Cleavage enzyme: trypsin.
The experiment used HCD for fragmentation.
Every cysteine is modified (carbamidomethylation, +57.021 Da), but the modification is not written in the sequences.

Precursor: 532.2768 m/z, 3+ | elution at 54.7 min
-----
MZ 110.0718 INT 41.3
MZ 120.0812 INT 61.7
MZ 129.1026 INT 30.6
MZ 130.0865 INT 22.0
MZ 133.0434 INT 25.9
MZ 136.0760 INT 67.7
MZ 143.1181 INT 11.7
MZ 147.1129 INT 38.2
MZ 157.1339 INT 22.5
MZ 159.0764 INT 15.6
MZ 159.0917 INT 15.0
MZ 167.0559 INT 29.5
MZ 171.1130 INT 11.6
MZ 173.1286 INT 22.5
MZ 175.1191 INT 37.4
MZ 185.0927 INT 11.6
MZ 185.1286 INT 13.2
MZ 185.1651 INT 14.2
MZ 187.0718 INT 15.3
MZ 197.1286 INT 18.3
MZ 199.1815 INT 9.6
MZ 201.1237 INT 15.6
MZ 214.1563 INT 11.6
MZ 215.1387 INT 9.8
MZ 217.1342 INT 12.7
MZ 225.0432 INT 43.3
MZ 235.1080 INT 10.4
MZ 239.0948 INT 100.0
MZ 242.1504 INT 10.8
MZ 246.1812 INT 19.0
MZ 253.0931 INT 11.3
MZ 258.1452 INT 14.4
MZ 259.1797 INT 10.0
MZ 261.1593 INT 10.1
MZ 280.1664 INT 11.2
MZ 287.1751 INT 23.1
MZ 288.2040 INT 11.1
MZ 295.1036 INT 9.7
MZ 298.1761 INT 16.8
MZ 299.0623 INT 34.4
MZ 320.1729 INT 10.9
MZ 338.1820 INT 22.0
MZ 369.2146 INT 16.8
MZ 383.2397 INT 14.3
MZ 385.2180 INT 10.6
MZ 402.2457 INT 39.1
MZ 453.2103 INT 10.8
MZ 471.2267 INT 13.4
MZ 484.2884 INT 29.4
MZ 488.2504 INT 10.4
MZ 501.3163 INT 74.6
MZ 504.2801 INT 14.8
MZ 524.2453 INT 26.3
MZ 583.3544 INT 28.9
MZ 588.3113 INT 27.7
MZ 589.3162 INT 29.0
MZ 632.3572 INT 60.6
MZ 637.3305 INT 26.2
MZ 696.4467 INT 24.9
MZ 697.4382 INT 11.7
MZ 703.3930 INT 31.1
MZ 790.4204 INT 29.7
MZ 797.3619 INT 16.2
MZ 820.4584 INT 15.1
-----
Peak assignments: {"501.32": "y4", "136.08": "imm(Y)", "632.36": "y5", "402.25": "y3", "175.12": "y1", "703.39": "y6", "790.42": "y7", "484.29": "y4-NH3", "214.16": "a2", "288.20": "y2", "242.15": "b2", "385.22": "y3-NH3", "488.25": "b4-H2O"}
First choice: QIYTLGESAMVNLR - high, 90%
Mods: none
Elemental formula: C69H115N19O22S
Mass error: -6.2 ppm
Intensity explained: 28%
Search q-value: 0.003
Precursor neutral mass: 1593.809 Da
Order not fixed by the main ion series: Q1-I2, Y3-E7